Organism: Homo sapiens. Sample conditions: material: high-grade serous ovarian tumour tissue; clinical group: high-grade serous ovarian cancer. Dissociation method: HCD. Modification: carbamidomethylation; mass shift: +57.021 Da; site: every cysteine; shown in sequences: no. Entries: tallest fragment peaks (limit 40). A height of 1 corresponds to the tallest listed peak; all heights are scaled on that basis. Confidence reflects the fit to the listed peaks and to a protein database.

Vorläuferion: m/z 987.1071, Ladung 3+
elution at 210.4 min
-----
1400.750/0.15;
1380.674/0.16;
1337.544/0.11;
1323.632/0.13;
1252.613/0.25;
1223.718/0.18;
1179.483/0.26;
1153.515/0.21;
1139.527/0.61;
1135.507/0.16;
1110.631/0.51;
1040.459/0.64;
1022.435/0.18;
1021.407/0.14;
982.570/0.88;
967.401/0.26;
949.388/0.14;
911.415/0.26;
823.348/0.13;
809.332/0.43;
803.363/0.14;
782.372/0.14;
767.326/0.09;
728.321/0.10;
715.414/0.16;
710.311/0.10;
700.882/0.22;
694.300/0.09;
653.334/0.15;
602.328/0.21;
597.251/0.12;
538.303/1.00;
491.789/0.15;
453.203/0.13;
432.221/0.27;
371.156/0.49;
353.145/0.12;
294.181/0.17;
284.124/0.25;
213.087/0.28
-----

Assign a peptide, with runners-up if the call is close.
N[+0.9840]PASPPEEGSPDPDSTGALVEEEDPFFK
Posterior probability: 99%

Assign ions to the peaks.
[(213.09, "b2+"), (284.12, "b3+"), (294.18, "y2+"), (353.15, "b4-H2O+"), (371.16, "b4+"), (538.30, "y4+"), (597.25, "internal-PPEEGS"), (653.33, "y5+"), (694.30, "b7+"), (782.37, "y6+"), (823.35, "b8+"), (911.42, "y7+"), (949.39, "b10-H2O+"), (967.40, "b10+"), (1040.46, "y8+"), (1139.53, "y9+"), (1179.48, "b12+"), (1252.61, "y10+"), (1380.67, "y12+")]

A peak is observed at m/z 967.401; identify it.
Identity of m/z 967.401: b10+ - the first 10 residues (NPASPPEEGS), charge 1+.

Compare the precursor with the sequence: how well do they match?
The mass error is +2.2 ppm, as the calculated m/z is 987.1050.

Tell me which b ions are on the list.
b2, b3, b4, b7, b8, b10 and b12.